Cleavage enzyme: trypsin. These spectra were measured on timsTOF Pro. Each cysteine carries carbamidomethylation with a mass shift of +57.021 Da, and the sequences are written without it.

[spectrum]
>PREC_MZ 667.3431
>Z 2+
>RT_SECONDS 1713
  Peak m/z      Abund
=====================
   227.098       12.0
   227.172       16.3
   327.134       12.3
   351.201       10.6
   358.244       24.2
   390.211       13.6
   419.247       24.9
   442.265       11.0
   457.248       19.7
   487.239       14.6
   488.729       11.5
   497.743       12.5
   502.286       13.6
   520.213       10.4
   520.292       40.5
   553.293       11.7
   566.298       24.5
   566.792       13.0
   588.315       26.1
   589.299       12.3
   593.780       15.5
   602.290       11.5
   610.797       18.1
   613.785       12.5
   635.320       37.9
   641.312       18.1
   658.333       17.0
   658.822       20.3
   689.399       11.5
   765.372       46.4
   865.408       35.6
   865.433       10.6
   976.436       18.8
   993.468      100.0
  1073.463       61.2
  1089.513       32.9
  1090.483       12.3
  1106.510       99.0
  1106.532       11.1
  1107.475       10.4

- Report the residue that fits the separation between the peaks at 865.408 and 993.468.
  The observed gap, 128.060, agrees with the residue mass of glutamine (Q), 128.059.

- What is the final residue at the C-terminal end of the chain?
  Arginine, R.

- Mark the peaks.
  993.47 is y_8+, 520.29 is y_4+, 635.32 is y_5+, 865.41 is y_7+, 1089.51 is y_9-H2O+, 419.25 is y_3+, 658.82 is precursor-NH3++, 976.44 is y_8-NH3+, 610.80 is y_10++, 658.33 is precursor-H2O++, 227.17 is b_2+, 502.29 is y_4-H2O+, 1090.48 is y_9-NH3+, 553.29 is b_5-NH3+, 488.73 is y_8-NH3++, 602.29 is y_10-NH3++

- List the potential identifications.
  LLNQTEDTMLR
Estimated confidence: 0.99

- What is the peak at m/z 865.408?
  The ion at m/z 865.408 is y_7+, corresponding to the last 7 residues (TEDTMLR), charge 1+.